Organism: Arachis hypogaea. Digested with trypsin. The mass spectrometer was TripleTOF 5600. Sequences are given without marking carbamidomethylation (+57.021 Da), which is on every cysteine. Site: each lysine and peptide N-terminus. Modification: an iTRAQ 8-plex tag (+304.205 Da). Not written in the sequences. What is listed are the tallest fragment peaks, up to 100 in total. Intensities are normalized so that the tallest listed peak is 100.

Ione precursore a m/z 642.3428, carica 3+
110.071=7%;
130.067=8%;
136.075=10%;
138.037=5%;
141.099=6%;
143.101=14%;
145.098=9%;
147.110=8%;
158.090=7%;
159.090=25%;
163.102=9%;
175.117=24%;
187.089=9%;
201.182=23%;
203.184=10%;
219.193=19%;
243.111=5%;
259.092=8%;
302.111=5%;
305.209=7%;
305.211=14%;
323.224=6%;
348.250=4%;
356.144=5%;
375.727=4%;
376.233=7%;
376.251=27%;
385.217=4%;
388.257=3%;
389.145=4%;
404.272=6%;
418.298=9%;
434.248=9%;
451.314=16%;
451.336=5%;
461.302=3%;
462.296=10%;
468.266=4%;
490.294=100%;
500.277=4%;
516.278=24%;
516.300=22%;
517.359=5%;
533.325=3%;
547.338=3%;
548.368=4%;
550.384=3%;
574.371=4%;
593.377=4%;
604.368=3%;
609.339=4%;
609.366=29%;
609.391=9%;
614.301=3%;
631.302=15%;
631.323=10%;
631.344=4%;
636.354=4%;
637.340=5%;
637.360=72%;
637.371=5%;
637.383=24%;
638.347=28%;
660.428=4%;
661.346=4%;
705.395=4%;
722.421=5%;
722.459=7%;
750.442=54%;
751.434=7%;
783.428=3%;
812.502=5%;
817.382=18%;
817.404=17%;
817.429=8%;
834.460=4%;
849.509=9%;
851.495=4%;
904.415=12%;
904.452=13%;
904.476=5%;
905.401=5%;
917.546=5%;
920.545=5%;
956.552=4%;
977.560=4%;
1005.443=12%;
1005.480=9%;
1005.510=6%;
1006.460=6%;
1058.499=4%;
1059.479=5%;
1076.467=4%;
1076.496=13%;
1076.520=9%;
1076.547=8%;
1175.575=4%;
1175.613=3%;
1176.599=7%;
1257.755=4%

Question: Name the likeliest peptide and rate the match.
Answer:
* ANFLVATSWDNQVR: 99%

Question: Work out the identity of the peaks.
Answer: y1-NH3 (158.090), immonium W (159.090), y1 (175.117), int. NQ (243.111), int. WD (302.111), tag ion (305.211), a1 (348.250), b1 (376.251), y3-NH3 (385.217), int. SWD (389.145), a2 (462.296), b2 (490.294), a3 (609.366), y5-NH3 (614.301), y5 (631.323), b3 (637.360), b4 (750.442), y6 (817.404), b5 (849.509), y7 (904.415), b6 (920.545), y8 (1005.480), y9-H2O (1058.499), y9-NH3 (1059.479), y9 (1076.520), y10 (1175.575)

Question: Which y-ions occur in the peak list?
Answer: y1, y5, y6, y7, y8, y9 and y10.

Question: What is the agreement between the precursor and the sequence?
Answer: By calculation the m/z is 642.3443, which means an error of -2.3 ppm.

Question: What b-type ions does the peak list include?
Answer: b1, b2, b3, b4, b5 and b6.